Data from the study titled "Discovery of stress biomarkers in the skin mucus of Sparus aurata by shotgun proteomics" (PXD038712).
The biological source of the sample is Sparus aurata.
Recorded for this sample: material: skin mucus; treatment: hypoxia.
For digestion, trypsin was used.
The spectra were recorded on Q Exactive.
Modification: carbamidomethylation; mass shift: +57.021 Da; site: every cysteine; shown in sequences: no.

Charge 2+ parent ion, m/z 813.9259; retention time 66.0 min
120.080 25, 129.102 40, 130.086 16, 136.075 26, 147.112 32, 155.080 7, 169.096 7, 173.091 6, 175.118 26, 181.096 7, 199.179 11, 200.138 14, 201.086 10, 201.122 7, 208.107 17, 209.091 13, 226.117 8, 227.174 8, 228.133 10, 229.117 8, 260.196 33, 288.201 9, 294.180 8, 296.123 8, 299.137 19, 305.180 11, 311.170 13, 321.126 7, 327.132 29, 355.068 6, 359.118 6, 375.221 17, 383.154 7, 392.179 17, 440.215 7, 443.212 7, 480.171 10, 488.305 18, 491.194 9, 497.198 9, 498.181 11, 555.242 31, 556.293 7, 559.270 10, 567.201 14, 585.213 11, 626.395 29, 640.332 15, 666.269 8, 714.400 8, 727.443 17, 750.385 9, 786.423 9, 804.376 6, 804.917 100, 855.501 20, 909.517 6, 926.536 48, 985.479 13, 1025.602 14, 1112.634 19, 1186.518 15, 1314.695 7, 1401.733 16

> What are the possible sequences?
QPSSDSVAQTPQLLR - 0.99

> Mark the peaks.
804.917 -> precursor-H2O^2; 926.536 -> y8; 626.395 -> y5; 175.118 -> y1; 855.501 -> y7; 1112.634 -> y10; 208.107 -> b2-H2O; 727.443 -> y6; 1401.733 -> y13; 1025.602 -> y9; 209.091 -> b2-NH3; 585.213 -> b6-NH3; 199.179 -> internal-LL-CO; 498.181 -> b5-NH3; 497.198 -> b5-H2O; 288.201 -> y2; 296.123 -> b3-NH3; 226.117 -> b2; 227.174 -> internal-LL; 1314.695 -> y12; 383.154 -> b4-NH3; 909.517 -> y8-NH3